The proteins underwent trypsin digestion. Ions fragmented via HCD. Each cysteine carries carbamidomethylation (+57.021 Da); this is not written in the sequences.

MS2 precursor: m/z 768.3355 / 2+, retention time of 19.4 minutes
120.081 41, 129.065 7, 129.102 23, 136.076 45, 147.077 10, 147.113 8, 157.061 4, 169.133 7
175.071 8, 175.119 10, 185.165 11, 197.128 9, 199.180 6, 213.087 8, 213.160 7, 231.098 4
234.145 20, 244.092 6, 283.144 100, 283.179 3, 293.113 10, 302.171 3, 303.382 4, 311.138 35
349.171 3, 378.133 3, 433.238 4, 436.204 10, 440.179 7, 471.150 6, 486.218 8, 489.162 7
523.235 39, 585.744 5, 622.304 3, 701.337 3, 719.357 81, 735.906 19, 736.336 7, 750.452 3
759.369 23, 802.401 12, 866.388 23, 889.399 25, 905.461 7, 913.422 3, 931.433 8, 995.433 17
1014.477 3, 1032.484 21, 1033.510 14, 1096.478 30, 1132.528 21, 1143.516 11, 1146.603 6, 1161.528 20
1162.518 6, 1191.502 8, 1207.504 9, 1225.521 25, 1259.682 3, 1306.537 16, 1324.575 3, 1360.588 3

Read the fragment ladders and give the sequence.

The precursor m/z of 768.3355 at charge 2+ translates to a neutral mass of 1534.656 Da.

y series, reading in from the C-terminus, initial value water plus a proton (19.018):
y1 147.113: +128.095 = K
y2 234.145: +87.032 = S
y3 349.171: +115.026 = D
y4 436.204: +87.033 = S
y5 523.235: +87.031 = S
y6 622.304: +99.069 = V
y7 719.357: +97.053 = P
y8 866.388: +147.031 = M(+15.99)
y9 995.433: +129.045 = E
y10 1096.478: +101.045 = T
y11 1225.521: +129.043 = E
Mass difference, last y ion to MH+: 310.14 = perhaps F + Y (order unknown)

Series: b; read from: N-terminus; start: a proton (1.007):
b2 311.138: +310.131 = perhaps F + Y (order unknown)
b3 440.179: +129.041 = E

Combined: [310.131 Da]ETEM[+15.9949]PVSSDSK. These steps give only the mass of each gap.

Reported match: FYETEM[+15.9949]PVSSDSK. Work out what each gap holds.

- FY: calculated 310.132, observed 310.131
Its calculated mass is 1534.650 Da, and the precursor gives 1534.656.

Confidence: 0.99
Fragment matches: 147.113 [y1], 234.145 [y2], 349.171 [y3], 436.204 [y4], 523.235 [y5], 622.304 [y6], 719.357 [y7], 866.388 [y8], 995.433 [y9], 1096.478 [y10], 1225.521 [y11], 311.138 [b2], 440.179 [b3], 129.102 [y1-H2O], 701.337 [y7-H2O], 931.433 [y9-CH4SO], 1032.484 [y10-CH4SO], 1161.528 [y11-CH4SO], 1207.504 [y11-H2O], 283.144 [a2], 736.336 [parent-CH4SO^2+], 147.077 [internal SS-CO], 157.061 [internal SS-H2O], 169.133 [internal PV-CO], 175.071 [internal SS], 197.128 [internal PV], 213.087 [internal ET-H2O], 231.098 [internal ET], 293.113 [internal YE], 378.133 [internal TEM[+15.9949]], 486.218 [internal PVSSD], 120.081 [imm. F], 136.076 [imm. Y]